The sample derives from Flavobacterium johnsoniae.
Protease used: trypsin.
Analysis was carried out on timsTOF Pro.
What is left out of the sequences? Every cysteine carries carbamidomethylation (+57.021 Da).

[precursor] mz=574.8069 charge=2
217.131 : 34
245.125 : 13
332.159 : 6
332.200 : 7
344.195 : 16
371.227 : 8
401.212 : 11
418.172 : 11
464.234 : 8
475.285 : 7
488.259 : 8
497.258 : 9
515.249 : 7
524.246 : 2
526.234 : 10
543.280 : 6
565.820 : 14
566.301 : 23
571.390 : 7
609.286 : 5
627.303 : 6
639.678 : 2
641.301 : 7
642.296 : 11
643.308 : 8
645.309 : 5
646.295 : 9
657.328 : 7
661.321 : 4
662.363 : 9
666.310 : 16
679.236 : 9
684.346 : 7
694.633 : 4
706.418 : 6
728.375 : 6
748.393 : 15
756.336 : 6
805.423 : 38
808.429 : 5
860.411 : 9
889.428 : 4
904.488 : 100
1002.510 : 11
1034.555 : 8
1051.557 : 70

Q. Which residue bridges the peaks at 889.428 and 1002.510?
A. The residue mass of leucine or isoleucine (L/I) is 113.084, which matches the gap of 113.082.

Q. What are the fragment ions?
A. y8 at 904.488 | y9 at 1051.557 | y7 at 805.423 | a2 at 217.131 | precursor-NH3++ at 566.301 | b3 at 344.195 | y6 at 748.393 | b2 at 245.125 | b9 at 1002.510 | b4 at 401.212 | internal GSWS at 418.172 | y3-NH3 at 371.227 | b5 at 488.259 | y4 at 475.285 | b8 at 889.428

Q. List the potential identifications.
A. PFVGSWSQLK [secure]

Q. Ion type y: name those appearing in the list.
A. y4, y6, y7, y8 and y9.

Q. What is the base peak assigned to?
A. m/z 904.488 = y8; the last 8 residues (VGSWSQLK), charge 1+.